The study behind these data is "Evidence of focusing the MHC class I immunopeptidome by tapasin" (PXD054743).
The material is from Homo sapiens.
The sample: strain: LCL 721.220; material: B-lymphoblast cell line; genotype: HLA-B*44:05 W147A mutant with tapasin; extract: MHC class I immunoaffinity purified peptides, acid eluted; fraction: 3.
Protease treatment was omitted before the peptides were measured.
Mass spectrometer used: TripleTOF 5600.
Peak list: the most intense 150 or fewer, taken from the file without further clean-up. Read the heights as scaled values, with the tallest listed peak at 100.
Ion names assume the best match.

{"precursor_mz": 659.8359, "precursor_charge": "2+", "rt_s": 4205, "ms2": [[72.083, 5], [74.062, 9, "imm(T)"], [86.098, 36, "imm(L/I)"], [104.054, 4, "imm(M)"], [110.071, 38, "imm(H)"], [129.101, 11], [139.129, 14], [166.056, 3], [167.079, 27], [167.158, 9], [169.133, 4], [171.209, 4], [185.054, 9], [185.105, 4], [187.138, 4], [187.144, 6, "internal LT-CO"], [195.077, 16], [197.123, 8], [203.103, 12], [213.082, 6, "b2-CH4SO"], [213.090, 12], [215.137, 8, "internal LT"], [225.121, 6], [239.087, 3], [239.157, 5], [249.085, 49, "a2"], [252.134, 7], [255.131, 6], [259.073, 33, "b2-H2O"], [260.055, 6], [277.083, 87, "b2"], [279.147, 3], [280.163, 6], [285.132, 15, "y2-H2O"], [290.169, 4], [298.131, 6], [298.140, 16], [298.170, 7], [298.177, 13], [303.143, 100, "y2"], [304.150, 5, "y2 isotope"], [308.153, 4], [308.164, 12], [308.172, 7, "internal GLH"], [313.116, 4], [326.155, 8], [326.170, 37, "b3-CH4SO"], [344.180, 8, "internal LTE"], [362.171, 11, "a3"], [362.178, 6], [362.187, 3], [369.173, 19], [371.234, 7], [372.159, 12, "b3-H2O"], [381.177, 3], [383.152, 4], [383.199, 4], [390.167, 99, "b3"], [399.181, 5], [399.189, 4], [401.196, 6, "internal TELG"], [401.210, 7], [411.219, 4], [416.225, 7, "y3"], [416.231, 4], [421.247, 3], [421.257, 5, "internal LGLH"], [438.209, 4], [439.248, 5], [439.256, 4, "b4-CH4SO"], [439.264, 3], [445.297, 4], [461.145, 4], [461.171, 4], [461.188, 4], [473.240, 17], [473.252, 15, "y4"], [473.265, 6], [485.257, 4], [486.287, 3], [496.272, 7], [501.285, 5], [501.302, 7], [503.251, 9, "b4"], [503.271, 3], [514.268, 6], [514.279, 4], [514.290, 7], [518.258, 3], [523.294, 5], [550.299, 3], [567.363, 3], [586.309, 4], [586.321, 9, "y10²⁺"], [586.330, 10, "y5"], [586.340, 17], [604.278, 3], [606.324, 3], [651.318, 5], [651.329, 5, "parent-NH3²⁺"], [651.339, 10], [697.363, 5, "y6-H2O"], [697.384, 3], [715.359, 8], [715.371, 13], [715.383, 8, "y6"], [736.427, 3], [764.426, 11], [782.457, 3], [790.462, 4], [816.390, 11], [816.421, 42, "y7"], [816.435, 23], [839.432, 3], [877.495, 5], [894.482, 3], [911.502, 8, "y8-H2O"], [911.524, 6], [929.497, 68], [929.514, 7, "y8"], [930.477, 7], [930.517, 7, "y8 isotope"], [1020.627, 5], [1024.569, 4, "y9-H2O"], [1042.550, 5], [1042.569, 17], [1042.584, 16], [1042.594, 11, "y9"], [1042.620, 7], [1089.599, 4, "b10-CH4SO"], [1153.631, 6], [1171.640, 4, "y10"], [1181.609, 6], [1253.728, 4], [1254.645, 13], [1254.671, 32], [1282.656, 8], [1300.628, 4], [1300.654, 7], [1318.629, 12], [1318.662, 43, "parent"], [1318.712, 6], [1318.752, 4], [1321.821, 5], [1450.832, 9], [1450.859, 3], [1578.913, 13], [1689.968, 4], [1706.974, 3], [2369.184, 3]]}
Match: M[Oxidation]EILTELGLHF
Confidence in the match: 0.99
Molecular formula: C60H95N13O18S
Monoisotopic mass: 1317.6639 Da
Intensity explained: 48%
Precursor neutral mass: 1317.657 Da